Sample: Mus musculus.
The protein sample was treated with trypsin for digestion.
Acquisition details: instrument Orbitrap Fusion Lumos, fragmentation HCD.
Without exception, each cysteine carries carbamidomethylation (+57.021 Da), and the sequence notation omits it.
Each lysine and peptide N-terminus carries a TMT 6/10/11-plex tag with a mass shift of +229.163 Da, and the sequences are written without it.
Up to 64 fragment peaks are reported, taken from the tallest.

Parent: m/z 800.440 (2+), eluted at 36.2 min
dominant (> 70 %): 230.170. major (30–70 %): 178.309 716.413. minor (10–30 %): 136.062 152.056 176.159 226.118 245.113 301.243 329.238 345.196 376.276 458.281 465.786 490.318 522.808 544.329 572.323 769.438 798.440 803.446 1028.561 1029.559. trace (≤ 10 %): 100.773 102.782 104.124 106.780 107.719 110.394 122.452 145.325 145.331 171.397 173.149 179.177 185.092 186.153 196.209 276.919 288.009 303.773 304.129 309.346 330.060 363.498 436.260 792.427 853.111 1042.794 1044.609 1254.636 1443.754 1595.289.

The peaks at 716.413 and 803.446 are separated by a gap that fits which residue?
The residue matching the gap of 87.033 is serine (S), residue mass 87.032.

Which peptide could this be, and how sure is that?
VENPQSPENK
Certainty: 99%

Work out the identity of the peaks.
whole tag at 230.170 | a1 at 301.243 | b1 at 329.238 | y1 at 376.276 | b2 at 458.281 | y2 at 490.318 | a3 at 544.329 | b3 at 572.323 | y4 at 716.413 | y5 at 803.446 | y7 at 1028.561

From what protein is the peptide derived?
Cadherin-17 (Cdh17, Q9R100), residues 814 to 823.

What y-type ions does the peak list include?
y1, y2, y4, y5 and y7.